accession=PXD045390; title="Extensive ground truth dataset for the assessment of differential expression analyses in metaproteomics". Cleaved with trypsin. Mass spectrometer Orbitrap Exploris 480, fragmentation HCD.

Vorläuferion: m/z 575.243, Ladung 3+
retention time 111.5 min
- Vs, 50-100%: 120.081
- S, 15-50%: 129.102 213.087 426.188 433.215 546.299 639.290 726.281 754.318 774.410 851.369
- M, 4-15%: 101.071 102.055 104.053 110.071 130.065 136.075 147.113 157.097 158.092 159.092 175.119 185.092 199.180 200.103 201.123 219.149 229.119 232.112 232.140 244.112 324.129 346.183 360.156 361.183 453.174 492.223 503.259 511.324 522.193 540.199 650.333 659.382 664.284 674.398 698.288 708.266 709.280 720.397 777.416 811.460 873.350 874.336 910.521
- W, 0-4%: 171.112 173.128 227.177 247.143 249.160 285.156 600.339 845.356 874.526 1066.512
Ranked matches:
1. DAHESWFPDFMEGR 99%
Modifications: none
Molecular formula: C77H102N20O24S
Monoisotopic mass: 1722.7097 Da
Explained intensity: 57%
Bonds covered: 11 of 13
Measured neutral mass: 1722.707 Da
Order taken from the database: D1-H3
Annotated peaks: 102.06 immonium E, 104.05 immonium M, 110.07 immonium H, 120.08 immonium F, 158.09 y1-17, 159.09 immonium W, 175.12 y1, 185.09 internal PD-28, 213.09 internal PD, 232.14 y2, 324.13 b3, 360.16 internal FPD, 361.18 y3, 426.19 y7^2+, 453.17 b4, 492.22 y4, 522.19 b5-18, 540.20 b5, 639.29 y5, 698.29 a6, 708.27 b6-18, 726.28 b6, 754.32 y6, 845.36 a7, 851.37 y7, 873.35 b7
Apparently also in the isolation window: VFQQFSTLDLISNGR (3+, m/z 575.64): 247.14 b2, 346.18 y3, 433.22 y4, 503.26 b4, 546.30 y5, 650.33 b5, 659.38 y6, 774.41 y7, 1066.51 b9